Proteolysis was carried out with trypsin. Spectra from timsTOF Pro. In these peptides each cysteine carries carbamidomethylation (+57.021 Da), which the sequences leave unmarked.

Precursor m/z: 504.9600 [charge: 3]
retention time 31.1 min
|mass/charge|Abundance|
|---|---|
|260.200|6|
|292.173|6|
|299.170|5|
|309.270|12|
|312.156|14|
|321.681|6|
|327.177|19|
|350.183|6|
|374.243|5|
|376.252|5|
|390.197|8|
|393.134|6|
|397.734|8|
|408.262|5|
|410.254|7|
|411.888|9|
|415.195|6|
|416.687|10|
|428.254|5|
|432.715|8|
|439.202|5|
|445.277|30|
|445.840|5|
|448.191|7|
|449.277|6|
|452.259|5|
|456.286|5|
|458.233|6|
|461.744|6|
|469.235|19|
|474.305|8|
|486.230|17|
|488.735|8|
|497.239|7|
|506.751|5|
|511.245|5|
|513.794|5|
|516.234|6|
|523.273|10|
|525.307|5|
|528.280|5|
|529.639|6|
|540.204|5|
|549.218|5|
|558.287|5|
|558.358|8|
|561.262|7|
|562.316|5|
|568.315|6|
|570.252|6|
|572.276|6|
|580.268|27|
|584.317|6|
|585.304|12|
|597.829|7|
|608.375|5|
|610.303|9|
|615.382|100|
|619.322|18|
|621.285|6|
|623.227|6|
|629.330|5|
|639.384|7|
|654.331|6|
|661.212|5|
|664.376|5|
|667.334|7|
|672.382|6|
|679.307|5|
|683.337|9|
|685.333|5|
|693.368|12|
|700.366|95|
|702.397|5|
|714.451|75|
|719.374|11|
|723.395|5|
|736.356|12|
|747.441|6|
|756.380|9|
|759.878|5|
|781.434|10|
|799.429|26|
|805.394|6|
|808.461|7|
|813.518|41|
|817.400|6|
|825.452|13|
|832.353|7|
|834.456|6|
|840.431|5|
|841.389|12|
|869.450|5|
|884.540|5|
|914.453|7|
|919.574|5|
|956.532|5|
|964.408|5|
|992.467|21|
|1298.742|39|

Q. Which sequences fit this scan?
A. TIGKNDAVVGLANIK, almost certain, 99%

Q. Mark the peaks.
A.
260.200: y2
374.243: y3
445.277: y4
558.358: y5
615.382: y6
714.451: y7
813.518: y8
884.540: y9
1298.742: y13
629.330: b6
700.366: b7
799.429: b8
428.254: y4-NH3
683.337: b7-NH3
781.434: b8-H2O
299.170: LAN internal
415.195: GKND internal